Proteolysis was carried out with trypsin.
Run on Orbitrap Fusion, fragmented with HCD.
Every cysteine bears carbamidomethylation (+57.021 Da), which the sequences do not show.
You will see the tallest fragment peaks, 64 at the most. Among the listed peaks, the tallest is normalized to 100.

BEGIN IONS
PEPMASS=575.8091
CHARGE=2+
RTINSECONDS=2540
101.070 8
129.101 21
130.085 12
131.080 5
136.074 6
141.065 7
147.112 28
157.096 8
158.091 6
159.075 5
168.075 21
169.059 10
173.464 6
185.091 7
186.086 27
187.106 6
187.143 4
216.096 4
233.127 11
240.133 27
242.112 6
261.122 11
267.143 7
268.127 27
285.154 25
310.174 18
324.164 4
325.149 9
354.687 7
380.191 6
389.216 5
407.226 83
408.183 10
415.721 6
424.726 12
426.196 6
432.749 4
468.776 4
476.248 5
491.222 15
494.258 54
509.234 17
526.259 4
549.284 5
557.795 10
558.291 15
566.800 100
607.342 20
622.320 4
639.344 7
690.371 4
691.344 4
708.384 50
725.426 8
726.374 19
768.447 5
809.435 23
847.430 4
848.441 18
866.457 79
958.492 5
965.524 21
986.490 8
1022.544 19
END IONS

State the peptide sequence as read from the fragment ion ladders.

The precursor at m/z 575.8091 with charge 2+ has a neutral mass of 1149.604 Da.

y ions in order from the C-terminus, measured from water plus a proton (19.018):
y1 147.112: +128.094 = K
y2 310.174: +163.062 = Y
y3 407.226: +97.052 = P
y4 494.258: +87.032 = S
y5 607.342: +113.084 = L/I
y6 708.384: +101.042 = T
y7 809.435: +101.051 = T
y8 866.457: +57.022 = G
y9 965.524: +99.067 = V
y10 1022.544: +57.020 = G
Beyond the last y ion, up to the whole peptide (MH+): 128.07 = Q

b ions read from the N-terminal end; the starting point is a proton (1.007):
b2 186.086: +185.079 = a gap, perhaps A + N, or G + Q
b3 285.154: +99.068 = V

QGVGTTLSPYK is the matched peptide, and its calculated mass is 1149.603 Da. These steps cannot tell L from I.

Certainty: confident, 99%
Peak identities: 101.07 [a1], 129.10 [y1-H2O], 130.09 [y1-NH3], 131.08 [int GT-CO], 136.07 [Imm-Y], 141.07 [int GT-H2O], 147.11 [y1], 157.10 [int GV], 158.09 [a2], 159.08 [int GT], 168.08 [b2-H2O], 169.06 [b2-NH3], 185.09 [int SP], 186.09 [b2], 233.13 [int PY-CO], 261.12 [int PY], 267.14 [b3-H2O], 268.13 [b3-NH3], 285.15 [b3], 310.17 [y2], 324.16 [b4-H2O], 325.15 [b4-NH3], 389.22 [y3-H2O], 407.23 [y3], 424.73 [y8-H2O²⁺], 426.20 [b5-NH3], 476.25 [y4-H2O], 494.26 [y4], 526.26 [b6-H2O], 566.80 [precursor-H2O²⁺], 607.34 [y5], 639.34 [b7-H2O], 690.37 [y6-H2O], 708.38 [y6], 726.37 [b8-H2O], 809.44 [y7], 848.44 [y8-H2O], 866.46 [y8], 965.52 [y9], 986.49 [b10-H2O], 1022.54 [y10]